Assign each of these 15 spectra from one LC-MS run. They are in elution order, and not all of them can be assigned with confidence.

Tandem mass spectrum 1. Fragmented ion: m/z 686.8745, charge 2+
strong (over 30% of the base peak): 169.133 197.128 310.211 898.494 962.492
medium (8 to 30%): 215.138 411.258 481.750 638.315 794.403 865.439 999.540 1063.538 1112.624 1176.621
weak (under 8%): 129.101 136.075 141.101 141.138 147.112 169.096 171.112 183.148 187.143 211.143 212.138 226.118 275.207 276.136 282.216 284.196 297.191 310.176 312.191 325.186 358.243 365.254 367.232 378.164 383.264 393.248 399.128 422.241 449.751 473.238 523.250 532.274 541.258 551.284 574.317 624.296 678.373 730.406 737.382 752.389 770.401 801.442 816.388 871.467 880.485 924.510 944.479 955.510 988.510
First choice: (+26.02)-VALTPAGVSEM(+15.99)KK, probability 90%
Modified residues: an acetaldehyde adduct on the N-terminus and oxidation on M11 | Intensity explained: 88% | Protein's organism: Flavobacterium johnsoniae | Order taken from the database: V1-A2
Assigned peaks:
ion	m/z
y1-H2O	129.10
int(PA-CO)	141.10
y1	147.11
int(PA)	169.10
a2	169.13
int(LT-CO)	187.14
b2	197.13
int(LT)	215.14
int(PAG)	226.12
y2	275.21
int(M(+15.99)K)	276.14
a3	282.22
b3	310.21
int(LTP)	312.19
int(PAGV)	325.19
y3-CH4SO	358.24
a4	383.26
b4-H2O	393.25
b4	411.26
y3	422.24
y9-CH4SO(2+)	449.75
y9-NH3(2+)	473.24
y9(2+)	481.75
y10(2+)	532.27
int(PAGVSE)	541.26
y4	551.28
y5-CH4SO	574.32
y5	638.32
y7-CH4SO	730.41
y6	737.38
y7	794.40
y8-CH4SO	801.44
y8	865.44
y9-CH4SO	898.49
y9-H2O	944.48
y9	962.49
y10-CH4SO	999.54
y10	1063.54
y11-CH4SO	1112.62
y11	1176.62

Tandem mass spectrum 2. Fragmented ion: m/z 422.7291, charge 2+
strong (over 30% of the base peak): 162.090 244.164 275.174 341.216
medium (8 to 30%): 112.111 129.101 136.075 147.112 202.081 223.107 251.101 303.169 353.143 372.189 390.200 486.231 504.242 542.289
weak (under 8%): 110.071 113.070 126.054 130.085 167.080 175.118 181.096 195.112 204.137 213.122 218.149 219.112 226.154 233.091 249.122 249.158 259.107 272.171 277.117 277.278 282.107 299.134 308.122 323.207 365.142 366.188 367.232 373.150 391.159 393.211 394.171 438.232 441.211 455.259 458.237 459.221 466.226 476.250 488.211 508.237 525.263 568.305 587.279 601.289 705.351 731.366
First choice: (+26.02)-LYSNPPK, probability 85%
Modified residues: an acetaldehyde adduct on the N-terminus | Intensity explained: 72% | Protein's organism: Flavobacterium johnsoniae | Order taken from the database: none
Assigned peaks:
ion	m/z
a1	112.11
y1-H2O	129.10
y1-NH3	130.09
Imm-Y	136.08
y1	147.11
int(PP)	195.11
int(SN)	202.08
int(YS-CO)	223.11
y2-H2O	226.15
int(YS-H2O)	233.09
y2	244.16
int(YS)	251.10
a2	275.17
int(SNP)	299.13
b2	303.17
y3-H2O	323.21
y3	341.22
int(YSN)	365.14
b3-H2O	372.19
b3	390.20
y4-NH3	438.23
y4	455.26
a4	476.25
b4-H2O	486.23
b4	504.24
y5-NH3	525.26
y5	542.29
b5	601.29
y6	705.35

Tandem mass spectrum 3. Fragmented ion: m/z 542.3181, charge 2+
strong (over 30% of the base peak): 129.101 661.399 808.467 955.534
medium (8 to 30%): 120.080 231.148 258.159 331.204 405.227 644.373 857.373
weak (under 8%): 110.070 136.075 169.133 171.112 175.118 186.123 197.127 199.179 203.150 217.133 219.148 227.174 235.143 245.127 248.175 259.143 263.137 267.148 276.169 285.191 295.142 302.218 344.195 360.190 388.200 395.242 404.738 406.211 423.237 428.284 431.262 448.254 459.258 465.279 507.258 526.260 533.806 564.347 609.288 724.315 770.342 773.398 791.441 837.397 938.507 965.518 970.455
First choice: KFFPVYVR(+28.03), probability 90%
Modified residues: dimethylation on R8 | Elemental formula: C56H82N12O10 | Intensity explained: 76% | Protein's organism: Flavobacterium johnsoniae | Order taken from the database: none
Assigned peaks:
ion	m/z
Imm-F	120.08
Imm-Y	136.08
int(PV-CO)	169.13
y1-NH3	186.12
int(PV)	197.13
y1	203.15
int(FP-CO)	217.13
int(VY-CO)	235.14
int(FP)	245.13
a2	248.18
b2-H2O	258.16
b2-NH3	259.14
int(VY)	263.14
int(FF-CO)	267.15
b2	276.17
y2-NH3	285.19
int(FF)	295.14
y2	302.22
y5(2+)	331.20
int(FPV)	344.20
int(PVY)	360.19
a3	395.24
y6(2+)	404.74
b3-H2O	405.23
b3-NH3	406.21
b3	423.24
y3-NH3	448.25
int(PVYV)	459.26
y3	465.28
int(FPVY)	507.26
parent-NH3(2+)	533.81
y4	564.35
y5-NH3	644.37
y5	661.40
y6-NH3	791.44
y6	808.47
y7-NH3	938.51
y7	955.53

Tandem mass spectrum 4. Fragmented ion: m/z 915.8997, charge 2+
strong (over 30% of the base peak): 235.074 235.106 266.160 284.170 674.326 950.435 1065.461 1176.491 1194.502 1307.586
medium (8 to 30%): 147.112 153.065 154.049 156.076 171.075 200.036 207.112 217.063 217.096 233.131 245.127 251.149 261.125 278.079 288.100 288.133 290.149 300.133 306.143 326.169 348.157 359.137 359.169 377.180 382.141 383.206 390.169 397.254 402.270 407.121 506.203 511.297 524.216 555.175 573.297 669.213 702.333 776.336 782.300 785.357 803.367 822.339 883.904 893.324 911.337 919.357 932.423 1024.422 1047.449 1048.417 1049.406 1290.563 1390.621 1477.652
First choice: AAFSM(+15.99)LEDFEM(+31.99)NLHK, probability 90%
Modified residues: oxidation on M5 and dioxidation on M11 | Elemental formula: C79H119N19O27S2 | Intensity explained: 78% | Protein's organism: Flavobacterium johnsoniae | Order taken from the database: A1-F3
Assigned peaks:
ion	m/z
y1	147.11
int(FS-CO)	207.11
int(SM(+15.99)-H2O)	217.06
int(FS-H2O)	217.10
int(M(+15.99)L-CO)	233.13
int(SM(+15.99))	235.07
int(FS)	235.11
int(LH)	251.15
int(M(+15.99)L)	261.13
y2-H2O	266.16
int(M(+31.99)N)	278.08
y2	284.17
int(AFS-H2O)	288.13
b3	290.15
int(AFS)	306.14
int(SM(+15.99)L)	348.16
b4-H2O	359.17
b4	377.18
int(FSM(+15.99))	382.14
int(M(+15.99)LE)	390.17
y3	397.25
int(EM(+31.99)N)	407.12
b5-H2O	506.20
y4	511.30
b5	524.22
int(DFEM(+31.99))	555.18
b6-CH4SO	573.30
y5	674.33
y6-H2O	785.36
y6	803.37
parent-CH4SO(2+)	883.90
y7-H2O	932.42
y7	950.44
y8-H2O	1047.45
y8	1065.46
y9-H2O	1176.49
y9	1194.50
y10-NH3	1290.56
y10	1307.59
y11-CH4SO	1390.62
y12-CH4SO	1477.65

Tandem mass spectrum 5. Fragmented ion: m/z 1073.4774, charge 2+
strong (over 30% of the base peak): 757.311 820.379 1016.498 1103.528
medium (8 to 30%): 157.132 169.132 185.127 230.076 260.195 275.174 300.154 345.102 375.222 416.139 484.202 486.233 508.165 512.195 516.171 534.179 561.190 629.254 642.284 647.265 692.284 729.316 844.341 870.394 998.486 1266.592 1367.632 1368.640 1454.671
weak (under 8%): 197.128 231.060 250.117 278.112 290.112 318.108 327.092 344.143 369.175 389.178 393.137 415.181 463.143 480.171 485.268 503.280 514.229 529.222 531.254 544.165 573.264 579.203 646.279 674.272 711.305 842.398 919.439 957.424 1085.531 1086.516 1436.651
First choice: AIDDNYSTYSPVD(-18.01)GYQDLK, probability 85%
Modified residues: dehydration on D13 | Elemental formula: C95H136N22O35 | Intensity explained: 64% | Protein's organism: Flavobacterium johnsoniae | Order taken from the database: A1-I2, D13-Y15, L18-K19
Assigned peaks:
ion	m/z
a2	157.13
int(PV-CO)	169.13
b2	185.13
int(PV)	197.13
int(DN)	230.08
int(DD)	231.06
int(NY-CO)	250.12
y2	260.20
int(NY)	278.11
b3	300.15
int(D(-18.01)GY)	318.11
int(IDD)	344.14
int(DDN)	345.10
y3	375.22
int(DNY)	393.14
b4	415.18
int(DNYS)	480.17
y4-H2O	485.27
y4	503.28
int(DDNY)	508.17
b5-NH3	512.20
int(PVD(-18.01)GY)	514.23
b5	529.22
int(PVD(-18.01)GYQ)	642.28
b6-H2O	674.27
b6	692.28
y7	820.38
y8	919.44
y9-H2O	998.49
y9	1016.50
y10	1103.53
y11	1266.59
y12	1367.63
y12 M+1	1368.64
y13-H2O	1436.65
y13	1454.67

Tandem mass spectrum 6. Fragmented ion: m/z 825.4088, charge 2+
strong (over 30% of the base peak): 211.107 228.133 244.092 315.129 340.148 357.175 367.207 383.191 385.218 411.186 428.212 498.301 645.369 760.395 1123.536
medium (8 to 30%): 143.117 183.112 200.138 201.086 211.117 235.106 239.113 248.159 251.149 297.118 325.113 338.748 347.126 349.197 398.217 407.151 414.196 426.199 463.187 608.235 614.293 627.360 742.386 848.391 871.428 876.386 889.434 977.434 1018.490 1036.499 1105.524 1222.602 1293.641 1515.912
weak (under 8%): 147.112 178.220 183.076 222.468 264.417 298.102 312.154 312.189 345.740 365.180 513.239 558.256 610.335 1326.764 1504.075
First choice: LNEAVSFEN(+0.98)FLHTK, probability 99%
Modified residues: deamidation on N9 | Elemental formula: C75H112N18O24 | Intensity explained: 79% | Protein's organism: Flavobacterium johnsoniae | Order taken from the database: L1-N2
Assigned peaks:
ion	m/z
y1	147.11
int(EA-H2O)	183.08
a2	200.14
int(EA)	201.09
b2-NH3	211.11
int(HT-CO)	211.12
b2	228.13
int(SF)	235.11
int(HT)	239.11
int(NE)	244.09
y2	248.16
int(LH)	251.15
int(NEA-H2O)	297.12
int(NEA)	315.13
b3-NH3	340.15
b3	357.18
y3-H2O	367.21
y3	385.22
int(FLH)	398.22
b4-NH3	411.19
int(NEAV)	414.20
b4	428.21
y4	498.30
int(N(+0.98)FLH)	513.24
y5-H2O	627.36
y5	645.37
y6-H2O	742.39
y6	760.40
y7-H2O	871.43
y7	889.43
y8-H2O	1018.49
y8	1036.50
y9-H2O	1105.52
y9	1123.54
y10	1222.60
y11	1293.64

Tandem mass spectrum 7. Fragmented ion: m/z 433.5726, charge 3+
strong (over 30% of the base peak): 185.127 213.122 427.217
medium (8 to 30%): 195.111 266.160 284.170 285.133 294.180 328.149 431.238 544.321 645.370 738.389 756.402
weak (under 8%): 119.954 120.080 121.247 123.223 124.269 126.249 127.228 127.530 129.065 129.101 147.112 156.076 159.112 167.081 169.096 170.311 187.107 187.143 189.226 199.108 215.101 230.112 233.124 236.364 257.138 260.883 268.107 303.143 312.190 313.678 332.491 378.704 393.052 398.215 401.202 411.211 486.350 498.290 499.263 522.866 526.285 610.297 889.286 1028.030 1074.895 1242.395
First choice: (+26.02)-VSVDVQTIFHK, probability 90%
Modified residues: an acetaldehyde adduct on the N-terminus | Intensity explained: 80% | Protein's organism: Flavobacterium johnsoniae | Order taken from the database: V1-S2
Assigned peaks:
ion	m/z
Imm-F	120.08
y1-H2O	129.10
y1	147.11
int(SV-CO)	159.11
int(SV-H2O)	169.10
a2	185.13
int(SV)	187.11
b2-H2O	195.11
b2	213.12
int(VD)	215.10
int(QT)	230.11
int(FH-CO)	257.14
y2-H2O	266.16
y2	284.17
int(FH)	285.13
b3-H2O	294.18
b3	312.19
y6-NH3(2+)	378.70
int(IFH)	398.22
int(SVDV)	401.20
b4	427.22
y3	431.24
a5	498.29
int(TIFH)	499.26
b5	526.29
y4	544.32
y5	645.37
y6-NH3	756.40

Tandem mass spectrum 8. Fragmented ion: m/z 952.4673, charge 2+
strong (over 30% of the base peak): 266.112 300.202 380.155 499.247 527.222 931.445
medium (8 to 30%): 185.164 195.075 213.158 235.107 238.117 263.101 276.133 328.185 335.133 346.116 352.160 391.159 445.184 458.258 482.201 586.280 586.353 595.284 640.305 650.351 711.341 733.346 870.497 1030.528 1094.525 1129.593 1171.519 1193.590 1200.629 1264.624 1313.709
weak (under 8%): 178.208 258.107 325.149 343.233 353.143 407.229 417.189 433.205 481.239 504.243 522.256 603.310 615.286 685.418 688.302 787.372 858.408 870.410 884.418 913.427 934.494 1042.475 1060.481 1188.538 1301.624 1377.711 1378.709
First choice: LVDFQIQEPTFSPD(-18.01)GTK, probability 45% / LVDFQIQEPTFSPDGT(-18.01)K, probability 25%
Same sequence; the site is what is uncertain.
Assigned peaks, taking the likeliest candidate:
ion	m/z
a2	185.16
b2	213.16
b3	328.19
int(PD(-18.01)GT)	353.14
int(DFQ)	391.16
int(PTFS)	433.21
y5-H2O	481.24
y5	499.25
int(DFQI)	504.24
y6	586.28
b5	603.31
y7	733.35
y9-H2O	913.43
y9	931.45
y10-H2O	1042.48
y10	1060.48
y11-NH3	1171.52
y11	1188.54
y12	1301.62

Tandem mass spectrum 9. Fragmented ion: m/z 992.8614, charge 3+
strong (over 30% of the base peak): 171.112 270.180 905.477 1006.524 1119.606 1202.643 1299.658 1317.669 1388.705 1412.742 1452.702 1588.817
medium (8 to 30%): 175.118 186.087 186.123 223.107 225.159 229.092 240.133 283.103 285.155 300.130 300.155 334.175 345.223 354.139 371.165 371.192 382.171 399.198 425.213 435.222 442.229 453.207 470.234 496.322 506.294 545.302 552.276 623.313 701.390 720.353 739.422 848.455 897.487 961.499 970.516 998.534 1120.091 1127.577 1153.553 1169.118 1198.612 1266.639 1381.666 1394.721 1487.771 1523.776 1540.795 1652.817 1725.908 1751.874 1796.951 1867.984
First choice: GIVANNAVEAVAAAK(+57.02)QLTAETGTGWHVIK, probability 90%
Modified residues: carbamidomethylation on K15 | Elemental formula: C131H214N38O41 | Intensity explained: 41% | Protein's organism: Flavobacterium johnsoniae | Order taken from the database: G1-I2, A4-A7, E9-A12, G22-T23, G24-W25, H26-K29
Assigned peaks:
ion	m/z
b2	171.11
b3	270.18
int(VAN)	285.16
int(ANN)	300.13
int(AVE)	300.16
int(ANNA)	371.17
int(AVEA)	371.19
int(VANN)	399.20
y4	496.32
b6-NH3	552.28
b7-NH3	623.31
y6	739.42
y8	897.49
y18-NH3(2+)	961.50
y9	998.53
y21(2+)	1119.61
y10	1127.58
y22(2+)	1169.12
y11	1198.61
y12	1299.66
y13-H2O	1394.72
y13	1412.74
y14-NH3	1523.78
y14	1540.80
y15	1725.91
y16	1796.95
y17	1867.98

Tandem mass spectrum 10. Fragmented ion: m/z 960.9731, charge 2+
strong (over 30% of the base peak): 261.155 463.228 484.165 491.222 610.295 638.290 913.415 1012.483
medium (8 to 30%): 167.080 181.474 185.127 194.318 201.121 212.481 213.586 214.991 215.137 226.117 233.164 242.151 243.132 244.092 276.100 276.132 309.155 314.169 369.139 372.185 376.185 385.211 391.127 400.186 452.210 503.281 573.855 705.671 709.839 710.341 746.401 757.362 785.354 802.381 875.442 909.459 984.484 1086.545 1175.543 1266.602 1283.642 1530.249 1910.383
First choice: EIE(-18.01)HFFQVYKDLENK, probability 75% / E(-18.01)IEHFFQVYKDLENK, probability 5%
Same sequence; the site is what is uncertain.
Protein's organism: Flavobacterium johnsoniae
Assigned peaks, taking the likeliest candidate:
ion	m/z
a2	215.14
b2	243.13
int(EN)	244.09
y2	261.16
int(FQ)	276.13
y3-H2O	372.19
a4	463.23
b4	491.22
y4	503.28
a5	610.30
b5	638.29
b11(2+)	709.84
b11(2+) M+1	710.34
y6	746.40
a6	757.36
b6	785.35
y7	909.46
b7	913.42
a8	984.48
b8	1012.48
b9	1175.54
y10	1283.64

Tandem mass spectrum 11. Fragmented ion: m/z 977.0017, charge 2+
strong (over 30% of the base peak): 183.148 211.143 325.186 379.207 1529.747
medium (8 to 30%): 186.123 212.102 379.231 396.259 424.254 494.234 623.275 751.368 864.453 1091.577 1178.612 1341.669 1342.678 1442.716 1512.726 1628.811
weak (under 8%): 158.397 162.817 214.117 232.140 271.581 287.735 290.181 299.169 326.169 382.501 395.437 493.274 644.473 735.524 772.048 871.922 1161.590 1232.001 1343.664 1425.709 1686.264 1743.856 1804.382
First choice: (+26.02)-LANVSTYSNLLKEDFGR, probability 85%
Modified residues: an acetaldehyde adduct on the N-terminus | Intensity explained: 83% | Protein's organism: Flavobacterium johnsoniae | Order taken from the database: L1-A2, N9-L10, G16-R17
Assigned peaks:
ion	m/z
a2	183.15
int(NV-CO)	186.12
b2	211.14
int(NV)	214.12
y2	232.14
b3	325.19
y3	379.21
a4	396.26
b4	424.25
b5-H2O	493.27
y4	494.23
y5	623.28
y6	751.37
y7	864.45
y9	1091.58
y10-NH3	1161.59
y10	1178.61
y11	1341.67
y11 M+1	1342.68
y12-NH3	1425.71
y12	1442.72
y13-NH3	1512.73
y13	1529.75
y14	1628.81

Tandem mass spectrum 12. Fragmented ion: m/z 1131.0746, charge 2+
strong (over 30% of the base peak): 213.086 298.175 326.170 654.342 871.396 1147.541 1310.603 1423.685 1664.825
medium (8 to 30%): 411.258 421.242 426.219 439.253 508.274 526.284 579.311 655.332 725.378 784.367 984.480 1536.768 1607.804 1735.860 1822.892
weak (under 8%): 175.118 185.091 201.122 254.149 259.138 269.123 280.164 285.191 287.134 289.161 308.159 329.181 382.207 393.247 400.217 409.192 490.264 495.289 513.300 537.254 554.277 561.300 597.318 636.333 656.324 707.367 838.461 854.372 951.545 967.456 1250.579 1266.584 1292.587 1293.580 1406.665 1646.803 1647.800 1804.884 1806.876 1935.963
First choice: (+26.02)-EGIISAGAILYYLSETQHNR, probability 90%
Modified residues: an acetaldehyde adduct on the N-terminus | Intensity explained: 91% | Protein's organism: Flavobacterium johnsoniae | Order taken from the database: E1-G2, E15-T16
Assigned peaks:
ion	m/z
y1	175.12
a2	185.09
int(IS)	201.12
b2	213.09
int(SAGA)	287.13
y2	289.16
a3	298.18
b3-H2O	308.16
b3	326.17
int(ISAG)	329.18
y3-NH3	409.19
a4	411.26
b4-H2O	421.24
y3	426.22
b4	439.25
b5-H2O	508.27
b5	526.28
y4-NH3	537.25
y4	554.28
b6-H2O	579.31
b6	597.32
b7-H2O	636.33
b7	654.34
b8-H2O	707.37
b8	725.38
y6	784.37
b9	838.46
y7-NH3	854.37
y7	871.40
b10	951.55
y8-NH3	967.46
y8	984.48
y9	1147.54
y10-H2O	1292.59
y10-NH3	1293.58
y10	1310.60
y11-NH3	1406.67
y11	1423.69
y12	1536.77
y13	1607.80
y14-H2O	1646.80
y14-NH3	1647.80
y14	1664.83
y15	1735.86
y16-H2O	1804.88
y16	1822.89
y17	1935.96

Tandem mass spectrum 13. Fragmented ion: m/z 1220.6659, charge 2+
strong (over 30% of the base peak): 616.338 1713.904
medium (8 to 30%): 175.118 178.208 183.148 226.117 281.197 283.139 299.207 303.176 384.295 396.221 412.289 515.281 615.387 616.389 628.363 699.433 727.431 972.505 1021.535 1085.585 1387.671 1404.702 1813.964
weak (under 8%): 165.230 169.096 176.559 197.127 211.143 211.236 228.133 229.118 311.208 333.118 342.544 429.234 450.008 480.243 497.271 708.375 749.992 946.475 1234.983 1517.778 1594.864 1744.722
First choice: KAVISEVPVIW(+3.99)EILQDAIEQR, probability 90%
Modified residues: oxidation to kynurenine on W11 | Elemental formula: C110H182N28O34 | Intensity explained: 64% | Protein's organism: Flavobacterium johnsoniae | Order taken from the database: K1-V3, S5-E6, P8-V9, W11-E12, L14-D16, A17-E19
Assigned peaks:
ion	m/z
y1	175.12
int(VP)	197.13
int(EV)	229.12
b3-H2O	281.20
b3	299.21
y2	303.18
a4	384.30
b4	412.29
int(VISE)	429.23
y5	616.34
b6	628.36
a7	699.43
b7	727.43
y8	972.51
y9	1085.59
y11-NH3	1387.67
y11	1404.70
y12	1517.78
y14	1713.90

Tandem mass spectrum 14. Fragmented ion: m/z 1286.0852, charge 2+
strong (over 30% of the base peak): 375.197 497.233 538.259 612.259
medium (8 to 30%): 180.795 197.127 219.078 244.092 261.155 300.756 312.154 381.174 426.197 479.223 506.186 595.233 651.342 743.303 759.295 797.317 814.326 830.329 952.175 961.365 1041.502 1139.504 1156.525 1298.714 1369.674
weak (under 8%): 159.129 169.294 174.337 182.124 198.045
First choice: (+26.02)-LGDNADM(+15.99)AMIELVDFNELYNGGK, probability 55% / (+26.02)-LGDNADMAM(+15.99)IELVDFNELYNGGK, probability 35%
Same sequence; the site is what is uncertain.
Protein's organism: Flavobacterium johnsoniae
Assigned peaks, taking the likeliest candidate:
ion	m/z
b2	197.13
int(M(+15.99)A)	219.08
int(NE)	244.09
y3	261.16
b3	312.15
y4	375.20
b4	426.20
b5-H2O	479.22
b5	497.23
int(DFNE)	506.19
y5	538.26
b6-NH3	595.23
b6	612.26
y6	651.34
b7	759.30
b8	830.33
b9	961.37
y9	1041.50
y10-NH3	1139.50
y10	1156.53

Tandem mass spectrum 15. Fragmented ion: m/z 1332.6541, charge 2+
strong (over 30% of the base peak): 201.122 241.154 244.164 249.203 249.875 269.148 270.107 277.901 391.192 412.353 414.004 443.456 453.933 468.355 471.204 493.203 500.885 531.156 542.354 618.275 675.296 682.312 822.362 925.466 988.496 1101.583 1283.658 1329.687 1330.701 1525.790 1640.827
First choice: (+26.02)-ELSDFGFGFIEIGTVTPVGQEGNPK, probability 40%
Assigned peaks:
ion	m/z
a2	241.15
y2	244.16
b2	269.15
b4	471.20
b5	618.28
b6	675.30
b7	822.36
y9	925.47
y13	1283.66
y15	1525.79

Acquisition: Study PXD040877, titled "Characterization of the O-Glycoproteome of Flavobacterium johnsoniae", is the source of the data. Origin (species): Flavobacterium johnsoniae UW101. Conditions of this sample: strain: UW101; material: soluble fraction; extract: SDS-PAGE gel bands, trypsin digest. For digestion, trypsin was used. For these measurements the instrument was Orbitrap Fusion Lumos.